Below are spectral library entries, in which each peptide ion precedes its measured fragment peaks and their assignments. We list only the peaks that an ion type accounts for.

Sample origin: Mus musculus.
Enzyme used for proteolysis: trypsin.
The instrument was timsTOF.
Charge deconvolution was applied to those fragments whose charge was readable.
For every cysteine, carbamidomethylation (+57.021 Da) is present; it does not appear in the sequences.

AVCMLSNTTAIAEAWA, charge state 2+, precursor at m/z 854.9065
<peaks>
1031.465(100) <b10-H2O>
331.144(94) <b3>
276.135(86) <y2>
258.125(41) <y2-H2O>
1162.560(39) <b11>
575.267(34) <b5>
1049.476(34) <b10>
272.124(23) <int. AEA>
347.173(17) <y3>
458.205(14) <y4-H2O>
462.186(13) <b4>
877.399(12) <b8>
1144.553(11) <b11-H2O>
642.321(11) <y6-H2O>
405.164(9) <int. CML>
662.305(8) <b6>
</peaks>
Confidence in the match: 0.99